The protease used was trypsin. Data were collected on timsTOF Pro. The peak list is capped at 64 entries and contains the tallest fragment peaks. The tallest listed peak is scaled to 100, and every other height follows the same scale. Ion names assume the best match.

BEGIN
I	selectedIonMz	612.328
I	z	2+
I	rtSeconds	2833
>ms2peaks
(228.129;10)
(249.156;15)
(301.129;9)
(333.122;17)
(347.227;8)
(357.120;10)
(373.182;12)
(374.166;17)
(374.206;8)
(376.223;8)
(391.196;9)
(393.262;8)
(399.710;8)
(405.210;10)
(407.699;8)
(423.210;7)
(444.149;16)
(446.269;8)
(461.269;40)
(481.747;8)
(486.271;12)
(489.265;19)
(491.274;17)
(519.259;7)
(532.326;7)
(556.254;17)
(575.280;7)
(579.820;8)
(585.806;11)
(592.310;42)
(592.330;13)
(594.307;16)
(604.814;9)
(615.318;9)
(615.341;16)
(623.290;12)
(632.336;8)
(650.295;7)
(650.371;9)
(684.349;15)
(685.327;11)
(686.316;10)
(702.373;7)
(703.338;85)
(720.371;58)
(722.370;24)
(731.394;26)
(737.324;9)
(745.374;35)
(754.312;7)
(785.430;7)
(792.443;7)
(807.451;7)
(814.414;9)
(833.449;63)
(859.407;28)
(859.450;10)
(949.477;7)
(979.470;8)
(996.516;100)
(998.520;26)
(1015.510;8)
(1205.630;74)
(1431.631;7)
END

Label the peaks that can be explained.
347.227: y3 +SLK
461.269: y4 +N
592.310: y5 +M
720.371: y6 +Q
833.449: y7 +L
996.516: y8 +Y
391.196: b3 +QVY
632.336: b5 +LQ
575.280: y5-NH3
703.338: y6-NH3
373.182: b3-H2O
374.166: b3-NH3
486.271: b4-H2O
615.318: b5-NH3
745.374: b6-H2O
859.407: b7-H2O
333.122: int(MNS)
376.223: int(VYL)
405.210: int(YLQ)

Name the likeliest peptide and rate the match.
- QVYLQMNSLK, probability 0.99

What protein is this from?
Ig-like domain-containing protein (A0A8C1LUN6, Cyprinus carpio), residues 119 to 128 (not unique: other genes encoding it, 39).

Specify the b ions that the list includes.
b3 and b5.

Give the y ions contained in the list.
y3, y4, y5, y6, y7 and y8.